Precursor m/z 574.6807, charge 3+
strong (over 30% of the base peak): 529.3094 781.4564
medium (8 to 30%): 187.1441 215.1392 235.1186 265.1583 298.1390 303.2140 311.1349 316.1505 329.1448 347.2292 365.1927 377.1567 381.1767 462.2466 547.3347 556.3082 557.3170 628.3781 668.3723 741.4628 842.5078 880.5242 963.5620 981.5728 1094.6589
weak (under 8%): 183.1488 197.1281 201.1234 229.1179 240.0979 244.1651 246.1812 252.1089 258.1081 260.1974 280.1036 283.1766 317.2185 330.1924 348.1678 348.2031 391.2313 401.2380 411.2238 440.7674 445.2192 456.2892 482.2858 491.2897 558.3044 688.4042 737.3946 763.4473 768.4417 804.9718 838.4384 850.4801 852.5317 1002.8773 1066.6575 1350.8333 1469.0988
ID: LSVRPDLVTLVPEKR, 99%
Calculated monoisotopic mass: 1721.0200 Da
Mass error: +0.2 ppm
Intensity explained: 59%
Cleavages seen: 10 of 14
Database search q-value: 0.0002
Protein: Pyridoxine 5'-phosphate synthase (pdxJ, Q8KFJ5)
Position in protein: 81-95
Protein's organism: Chlorobaculum tepidum
Neutral mass: 1721.020 Da
Peptide ends: one end was not made by the enzyme
Residues the ladder does not order: V3-R4, P5-D6, P12-E13, K14-R15
Interpreted peaks: 187.1441 -> int TL-CO; 197.1281 -> int VP; 201.1234 -> b2; 215.1392 -> int TL; 229.1179 -> int DL; 265.1583 -> y4^2; 303.2140 -> y2; 391.2313 -> b7^2; 440.7674 -> b8^2; 456.2892 -> b4; 482.2858 -> b9-H2O^2; 491.2897 -> b9^2; 529.3094 -> y4; 628.3781 -> y5; 668.3723 -> b6; 741.4628 -> y6; 763.4473 -> b7-H2O; 781.4564 -> b7; 804.9718 -> y14^2; 842.5078 -> y7; 852.5317 -> a8; 880.5242 -> b8; 963.5620 -> b9-H2O; 981.5728 -> b9; 1066.6575 -> a10; 1094.6589 -> b10

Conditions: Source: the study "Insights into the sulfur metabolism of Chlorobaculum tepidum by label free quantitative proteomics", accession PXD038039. Sample organism: Chlorobaculum tepidum TLS. Conditions of this sample: material: whole cell lysate; time: 40 hours post incubation. enzyme=trypsin. Fragmentation mode: HCD.